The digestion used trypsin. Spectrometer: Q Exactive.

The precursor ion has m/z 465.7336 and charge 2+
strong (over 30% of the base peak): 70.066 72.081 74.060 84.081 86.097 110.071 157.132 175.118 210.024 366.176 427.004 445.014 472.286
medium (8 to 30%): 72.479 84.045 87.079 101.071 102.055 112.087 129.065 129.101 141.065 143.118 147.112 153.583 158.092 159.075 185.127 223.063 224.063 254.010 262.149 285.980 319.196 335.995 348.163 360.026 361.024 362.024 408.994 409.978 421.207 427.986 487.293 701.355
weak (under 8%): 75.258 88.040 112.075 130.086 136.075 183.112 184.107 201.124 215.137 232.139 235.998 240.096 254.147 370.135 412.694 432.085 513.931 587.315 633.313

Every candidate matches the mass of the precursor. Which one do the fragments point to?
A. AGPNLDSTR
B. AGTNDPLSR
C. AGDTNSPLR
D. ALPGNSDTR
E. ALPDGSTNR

(B)

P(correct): 99%
Assignments: 175.12 = y1+, 262.15 = y2+, 472.29 = y4+, 587.32 = y5+, 701.36 = y6+, 129.07 = b2+, 158.09 = y1-NH3+, 421.21 = y8-H2O++, 101.07 = a2+, 70.07 = P immonium, 74.06 = T immonium, 86.10 = L/I immonium, 88.04 = D immonium, 112.09 = R-NH3 immonium